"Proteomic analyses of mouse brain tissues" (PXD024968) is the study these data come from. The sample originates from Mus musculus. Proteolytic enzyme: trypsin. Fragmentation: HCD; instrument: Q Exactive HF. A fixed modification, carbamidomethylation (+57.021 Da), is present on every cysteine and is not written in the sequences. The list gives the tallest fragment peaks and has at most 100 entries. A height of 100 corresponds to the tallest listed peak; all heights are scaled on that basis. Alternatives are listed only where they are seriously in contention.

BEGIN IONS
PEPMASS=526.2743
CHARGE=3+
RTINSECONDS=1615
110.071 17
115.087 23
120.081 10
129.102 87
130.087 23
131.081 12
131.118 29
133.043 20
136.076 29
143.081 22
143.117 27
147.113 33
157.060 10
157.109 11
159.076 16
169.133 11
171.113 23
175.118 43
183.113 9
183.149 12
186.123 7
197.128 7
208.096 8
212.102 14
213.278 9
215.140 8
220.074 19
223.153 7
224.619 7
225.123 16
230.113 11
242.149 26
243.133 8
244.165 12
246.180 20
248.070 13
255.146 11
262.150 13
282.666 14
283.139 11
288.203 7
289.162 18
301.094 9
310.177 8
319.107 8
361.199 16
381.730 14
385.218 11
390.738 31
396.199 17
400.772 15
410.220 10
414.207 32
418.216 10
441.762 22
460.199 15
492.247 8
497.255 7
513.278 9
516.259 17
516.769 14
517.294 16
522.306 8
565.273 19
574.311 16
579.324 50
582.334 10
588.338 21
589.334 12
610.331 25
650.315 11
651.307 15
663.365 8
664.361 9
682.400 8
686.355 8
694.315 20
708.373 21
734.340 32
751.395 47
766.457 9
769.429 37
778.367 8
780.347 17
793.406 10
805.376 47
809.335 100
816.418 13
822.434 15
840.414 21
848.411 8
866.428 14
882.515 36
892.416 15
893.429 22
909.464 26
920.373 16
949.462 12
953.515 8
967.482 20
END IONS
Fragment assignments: y5 579.32, y1 175.12, b3 414.21, imm Y 136.08, b5 610.33, y6 708.37, y9 967.48, b3-H2O 396.20, y8 866.43, y9-H2O 949.46, y1-H2O 157.11, a5 582.33, y4 522.31, y8-H2O 848.41
Call: ERQPVTGTEGALYR (secure, 99%)
Molecular formula: C67H109N21O23
Calculated monoisotopic mass: 1575.8005 Da
Precursor mass error: +0.3 ppm
Matched intensity: 16%
Cleavages seen: 7 of 13
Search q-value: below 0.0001
Protein's organism: Mus musculus
Observed mass: 1575.801 Da
Order not fixed by the main ion series: E1-Q3, P4-V5, G7-T8, A11-Y13